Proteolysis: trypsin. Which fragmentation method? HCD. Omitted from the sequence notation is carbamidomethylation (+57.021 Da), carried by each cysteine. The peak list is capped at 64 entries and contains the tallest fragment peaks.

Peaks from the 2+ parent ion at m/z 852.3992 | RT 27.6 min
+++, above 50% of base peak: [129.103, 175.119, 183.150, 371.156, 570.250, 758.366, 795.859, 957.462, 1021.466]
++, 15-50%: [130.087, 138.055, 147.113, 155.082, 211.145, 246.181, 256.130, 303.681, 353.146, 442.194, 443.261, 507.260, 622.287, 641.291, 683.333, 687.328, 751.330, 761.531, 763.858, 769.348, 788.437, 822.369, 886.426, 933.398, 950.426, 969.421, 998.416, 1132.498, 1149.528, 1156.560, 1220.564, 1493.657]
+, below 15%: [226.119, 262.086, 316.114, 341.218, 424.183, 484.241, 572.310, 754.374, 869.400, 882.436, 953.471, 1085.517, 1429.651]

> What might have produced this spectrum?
{"IPGTDAQAQAEDM(+15.99)NVK": "confident, 99%"}

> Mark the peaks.
147.113 y(1) +K; 246.181 y(2) +V; 507.260 y(4) +M(+15.99)N; 622.287 y(5) +D; 751.330 y(6) +E; 822.369 y(7) +A; 950.426 y(8) +Q; 1021.466 y(9) +A; 1149.528 y(10) +Q; 1220.564 y(11) +A; 1493.657 y(14) +GTD; 795.859 y(15)^2 +P; 211.145 b(2) +IP; 484.241 b(5) +GTD; 683.333 b(7) +AQ; 754.374 b(8) +A; 882.436 b(9) +Q; 953.471 b(10) +A; 129.103 y(1)-H2O; 130.087 y(1)-NH3; 443.261 y(4)-CH4SO; 687.328 y(6)-CH4SO; 758.366 y(7)-CH4SO; 886.426 y(8)-CH4SO; 933.398 y(8)-NH3; 957.462 y(9)-CH4SO; 1085.517 y(10)-CH4SO; 1132.498 y(10)-NH3; 1156.560 y(11)-CH4SO; 1429.651 y(14)-CH4SO; 763.858 y(15)-CH4SO^2; 183.150 a(2); 256.130 PGT internal; 316.114 AED internal; 371.156 PGTD internal; 442.194 PGTDA internal; 570.250 PGTDAQ internal